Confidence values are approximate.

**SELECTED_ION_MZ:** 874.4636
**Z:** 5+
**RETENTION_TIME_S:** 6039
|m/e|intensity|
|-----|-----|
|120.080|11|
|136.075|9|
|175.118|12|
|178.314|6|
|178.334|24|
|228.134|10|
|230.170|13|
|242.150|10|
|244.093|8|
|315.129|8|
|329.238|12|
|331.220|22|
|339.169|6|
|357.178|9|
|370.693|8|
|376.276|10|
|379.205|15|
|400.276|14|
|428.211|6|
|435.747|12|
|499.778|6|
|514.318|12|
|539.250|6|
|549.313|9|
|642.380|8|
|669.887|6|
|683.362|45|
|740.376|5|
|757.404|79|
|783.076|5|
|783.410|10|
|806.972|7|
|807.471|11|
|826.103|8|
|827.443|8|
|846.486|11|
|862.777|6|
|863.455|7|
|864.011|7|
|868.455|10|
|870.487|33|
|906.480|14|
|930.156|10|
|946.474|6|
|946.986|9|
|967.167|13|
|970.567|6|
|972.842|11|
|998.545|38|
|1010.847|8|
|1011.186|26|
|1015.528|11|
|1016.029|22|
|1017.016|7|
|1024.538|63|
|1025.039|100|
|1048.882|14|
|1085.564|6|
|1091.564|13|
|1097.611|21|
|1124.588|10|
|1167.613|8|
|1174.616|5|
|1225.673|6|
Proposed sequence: (tmt)-VANQDLQVQLDQALQQALDPNSK(tmt)GNSLFAEVEDRR [highly likely]
Mods: a TMT 6/10/11-plex tag on the N-terminus and a TMT 6/10/11-plex tag on K23
Precursor error: -1.4 ppm
Organism: Homo sapiens
Fragment annotation:
y16(2+) isotope	1025.039
b5	757.404
y16(2+)	1024.538
y16(3+)	683.362
b7	998.545
b6	870.487
y25(3+) isotope	1011.186
y2	331.220
y16-NH3(2+)	1016.029
b8	1097.611
b2	400.276
intact tag	230.170
y1	175.118
b3	514.318
b1	329.238
immonium F	120.080
y16-H2O(2+)	1015.528
y21(3+)	868.455
int. QV	228.134
y19(3+) isotope	783.410
int. LQ	242.150
int. QDL	357.178
b4	642.380
y25(3+)	1010.847
int. DQA	315.129
int. QD	244.093
b9	1225.673
int. LDQA	428.211
y19(3+)	783.076
b5-NH3	740.376

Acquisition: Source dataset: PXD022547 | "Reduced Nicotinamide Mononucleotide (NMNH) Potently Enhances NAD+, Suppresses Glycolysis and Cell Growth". Organism: Homo sapiens. Experimental condition: material: cultured cells. Digestion of the proteins employed trypsin. Which instrument and fragmentation? Orbitrap Fusion Lumos and HCD.